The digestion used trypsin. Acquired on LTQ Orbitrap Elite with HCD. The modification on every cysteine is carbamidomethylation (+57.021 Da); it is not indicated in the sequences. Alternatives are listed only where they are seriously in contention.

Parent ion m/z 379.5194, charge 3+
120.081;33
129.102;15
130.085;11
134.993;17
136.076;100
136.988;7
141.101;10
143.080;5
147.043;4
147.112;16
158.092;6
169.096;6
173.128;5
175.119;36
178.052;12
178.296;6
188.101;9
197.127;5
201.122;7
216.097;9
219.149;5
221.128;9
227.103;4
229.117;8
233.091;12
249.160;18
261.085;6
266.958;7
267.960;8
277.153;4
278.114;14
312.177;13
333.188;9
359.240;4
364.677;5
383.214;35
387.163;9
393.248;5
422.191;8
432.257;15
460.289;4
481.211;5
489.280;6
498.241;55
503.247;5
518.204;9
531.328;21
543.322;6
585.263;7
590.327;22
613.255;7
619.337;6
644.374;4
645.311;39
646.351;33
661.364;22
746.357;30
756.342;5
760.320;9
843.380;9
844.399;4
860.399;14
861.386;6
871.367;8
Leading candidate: IYNTFDAHR
Estimated probability: 0.99
Other possibilities: none
Elemental formula: C51H73N15O15
Calculated mass: 1135.5411 Da
Precursor mass error: -4.1 ppm
Cleavages seen: 7 of 8
Neutral mass: 1135.536 Da
Order taken from the database: I1-Y2
Fragment ions:
120.081 imm(F)
136.076 imm(Y)
158.092 y1-NH3
175.119 y1
188.101 NT-CO internal
216.097 NT internal
249.160 a2
277.153 b2
278.114 YN internal
312.177 y2
364.677 y6-H2O^2
383.214 y3
422.191 y7-NH3^2
481.211 y4-NH3
498.241 y4
645.311 y5
746.357 y6
843.380 y7-NH3
860.399 y7